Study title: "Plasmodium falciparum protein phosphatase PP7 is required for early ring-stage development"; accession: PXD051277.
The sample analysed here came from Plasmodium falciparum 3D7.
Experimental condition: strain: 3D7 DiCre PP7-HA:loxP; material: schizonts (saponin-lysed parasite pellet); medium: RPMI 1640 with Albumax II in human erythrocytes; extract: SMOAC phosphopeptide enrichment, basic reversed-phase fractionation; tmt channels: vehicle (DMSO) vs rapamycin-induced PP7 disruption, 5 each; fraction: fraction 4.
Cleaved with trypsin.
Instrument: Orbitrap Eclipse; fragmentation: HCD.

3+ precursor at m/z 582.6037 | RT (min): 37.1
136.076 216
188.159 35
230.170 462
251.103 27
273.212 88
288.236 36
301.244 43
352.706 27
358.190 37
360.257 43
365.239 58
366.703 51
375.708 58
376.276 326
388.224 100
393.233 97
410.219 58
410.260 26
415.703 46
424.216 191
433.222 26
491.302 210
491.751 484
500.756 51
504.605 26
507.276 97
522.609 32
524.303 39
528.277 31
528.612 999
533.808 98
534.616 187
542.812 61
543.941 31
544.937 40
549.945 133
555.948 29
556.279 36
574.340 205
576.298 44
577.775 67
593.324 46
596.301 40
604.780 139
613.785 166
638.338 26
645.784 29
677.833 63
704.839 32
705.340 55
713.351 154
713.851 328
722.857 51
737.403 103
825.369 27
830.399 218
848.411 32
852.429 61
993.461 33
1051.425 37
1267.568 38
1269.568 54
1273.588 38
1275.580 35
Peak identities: 376.276 (y(1) +K[+229.1629]); 491.302 (y(2) +D); 638.338 (y(3) +M[+15.9949]); 393.233 (b(1) +[+229.1629]-Y); 507.276 (b(2) +N); 375.708 (b(4)++ +SR); 433.222 (b(5)++ +D); 574.340 (y(3)-CH4SO); 576.298 (b(3)-H2O); 366.703 (b(4)-H2O++); 848.411 (b(5)-NH3); 424.216 (b(5)-H2O++); 365.239 (a(1)); 549.945 (precursor-H3PO4+++); 136.076 (immonium Y); 230.170 (cleaved tag)
Top candidate: [+229.1629]-YNSRDY[+79.9663]M[+15.9949]DK[+229.1629], 55%; or [+229.1629]-YNS[+79.9663]RDYM[+15.9949]DK[+229.1629], 45%
The fragments leave the site open.
From protein: Ran-binding protein, putative (PF3D7_1353400, Q8IDG6) | Location: 61-69 | Precursor neutral mass: 1744.789 Da